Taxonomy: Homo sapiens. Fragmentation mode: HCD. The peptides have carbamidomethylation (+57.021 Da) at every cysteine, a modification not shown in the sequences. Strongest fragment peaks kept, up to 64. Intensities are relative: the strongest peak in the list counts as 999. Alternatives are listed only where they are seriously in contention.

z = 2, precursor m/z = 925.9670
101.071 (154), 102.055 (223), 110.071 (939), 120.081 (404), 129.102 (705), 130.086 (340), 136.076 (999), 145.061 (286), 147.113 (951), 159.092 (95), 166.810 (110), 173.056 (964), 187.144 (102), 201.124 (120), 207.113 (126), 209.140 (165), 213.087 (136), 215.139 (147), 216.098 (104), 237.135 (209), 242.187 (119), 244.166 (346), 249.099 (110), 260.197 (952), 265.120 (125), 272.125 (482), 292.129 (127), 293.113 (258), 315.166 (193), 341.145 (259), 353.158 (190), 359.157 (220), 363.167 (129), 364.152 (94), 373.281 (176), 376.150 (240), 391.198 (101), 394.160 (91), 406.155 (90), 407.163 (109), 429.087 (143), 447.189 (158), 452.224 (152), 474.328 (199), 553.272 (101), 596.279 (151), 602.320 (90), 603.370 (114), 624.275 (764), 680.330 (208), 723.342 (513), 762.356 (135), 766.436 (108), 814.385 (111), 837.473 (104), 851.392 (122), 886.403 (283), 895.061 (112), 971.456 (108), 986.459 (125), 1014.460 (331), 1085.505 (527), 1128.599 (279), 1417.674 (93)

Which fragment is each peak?
147.113  y1
260.197  y2
373.281  y3
474.328  y4
603.370  y5
766.436  y6
837.473  y7
1128.599  y9
173.056  b1
272.125  b2
359.157  b3
624.275  b5
723.342  b6
886.403  b7
1014.460  b8
1085.505  b9
129.102  y1-H2O
130.086  y1-NH3
242.187  y2-H2O
341.145  b3-H2O
145.061  a1
596.279  a5
187.144  internal TI-CO
209.140  internal HV-CO
215.139  internal TI
216.098  internal SQ
237.135  internal HV
265.120  internal YE-CO
292.129  internal YQ
293.113  internal YE
315.166  internal VSQ
353.158  internal SQH
363.167  internal YQA
364.152  internal AYE
376.150  internal YET-H2O
391.198  internal VYQ
394.160  internal YET
452.224  internal VSQH
101.071  immonium Q
102.055  immonium E
110.071  immonium H
136.076  immonium Y

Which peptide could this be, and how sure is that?
[Carbamyl]-EVSQHVYQAYETILK (prob. 99%)

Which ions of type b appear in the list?
b1, b2, b3, b5, b6, b7, b8 and b9.